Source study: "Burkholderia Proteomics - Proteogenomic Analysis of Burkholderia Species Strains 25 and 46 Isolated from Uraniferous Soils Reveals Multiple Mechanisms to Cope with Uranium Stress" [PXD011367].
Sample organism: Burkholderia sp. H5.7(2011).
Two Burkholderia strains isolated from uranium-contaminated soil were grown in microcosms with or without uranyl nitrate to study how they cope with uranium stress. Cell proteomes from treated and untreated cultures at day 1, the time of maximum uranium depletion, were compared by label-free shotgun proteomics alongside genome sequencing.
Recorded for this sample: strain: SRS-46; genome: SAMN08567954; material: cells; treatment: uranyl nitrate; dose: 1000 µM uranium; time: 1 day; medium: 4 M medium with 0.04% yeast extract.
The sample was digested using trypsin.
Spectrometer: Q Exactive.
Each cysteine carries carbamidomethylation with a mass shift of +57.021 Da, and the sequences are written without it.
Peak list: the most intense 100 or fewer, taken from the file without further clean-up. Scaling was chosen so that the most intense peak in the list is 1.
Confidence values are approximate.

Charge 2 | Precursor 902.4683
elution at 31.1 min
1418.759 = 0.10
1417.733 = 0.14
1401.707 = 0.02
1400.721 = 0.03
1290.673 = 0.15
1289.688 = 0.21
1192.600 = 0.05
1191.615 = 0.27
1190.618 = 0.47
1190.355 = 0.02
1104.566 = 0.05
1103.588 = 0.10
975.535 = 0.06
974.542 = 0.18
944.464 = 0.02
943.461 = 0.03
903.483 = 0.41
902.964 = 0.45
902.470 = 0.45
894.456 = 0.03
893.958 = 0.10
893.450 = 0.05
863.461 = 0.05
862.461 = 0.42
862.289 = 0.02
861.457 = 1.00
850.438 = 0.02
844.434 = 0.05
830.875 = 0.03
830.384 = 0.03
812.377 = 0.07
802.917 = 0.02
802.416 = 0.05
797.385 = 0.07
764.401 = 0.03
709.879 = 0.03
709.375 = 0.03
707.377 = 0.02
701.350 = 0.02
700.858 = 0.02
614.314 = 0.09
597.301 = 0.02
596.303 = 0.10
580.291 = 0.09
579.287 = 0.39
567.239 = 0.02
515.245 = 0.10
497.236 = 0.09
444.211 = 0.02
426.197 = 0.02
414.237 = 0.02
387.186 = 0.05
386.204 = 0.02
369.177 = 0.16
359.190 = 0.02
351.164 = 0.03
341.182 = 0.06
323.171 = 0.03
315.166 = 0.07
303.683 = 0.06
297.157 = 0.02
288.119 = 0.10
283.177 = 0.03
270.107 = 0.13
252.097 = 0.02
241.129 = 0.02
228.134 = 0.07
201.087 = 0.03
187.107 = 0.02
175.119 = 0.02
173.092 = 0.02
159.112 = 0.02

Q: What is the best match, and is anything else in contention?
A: EASVQVSEIPGKPGSYR - 99%

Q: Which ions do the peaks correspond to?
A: 159.112 -> int(SV-CO), 173.092 -> a2, 175.119 -> y1, 187.107 -> int(SV), 201.087 -> b2, 228.134 -> int(VQ), 270.107 -> b3-H2O, 283.177 -> int(PGK), 288.119 -> b3, 297.157 -> int(SVQ-H2O), 315.166 -> int(SVQ), 359.190 -> a4, 369.177 -> b4-H2O, 386.204 -> int(ASVQ), 387.186 -> b4, 414.237 -> int(SVQV), 444.211 -> int(QVSE), 497.236 -> b5-H2O, 515.245 -> b5, 579.287 -> y5, 580.291 -> y5 13C, 596.303 -> b6-H2O, 614.314 -> b6, 700.858 -> y13-NH3^2, 701.350 -> b7, 707.377 -> y6, 709.375 -> y13^2, 709.879 -> y13^2 13C, 764.401 -> y7, 802.416 -> y15^2, 802.917 -> y15^2 13C, 812.377 -> b8-H2O, 830.384 -> b8, 844.434 -> y8-NH3, 861.457 -> y8, 862.461 -> y8 13C, 863.461 -> y8 13C2, 893.450 -> precursor-H2O^2, 893.958 -> precursor-NH3^2, 894.456 -> precursor-NH3^2 13C, 902.470 -> precursor^2, 902.964 -> precursor^2 13C, 943.461 -> b9, 944.464 -> b9 13C, 974.542 -> y9, 1103.588 -> y10, 1190.618 -> y11, 1191.615 -> y11 13C, 1289.688 -> y12, 1400.721 -> y13-NH3, 1417.733 -> y13

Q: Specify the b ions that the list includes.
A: b2, b3, b4, b5, b6, b7, b8 and b9.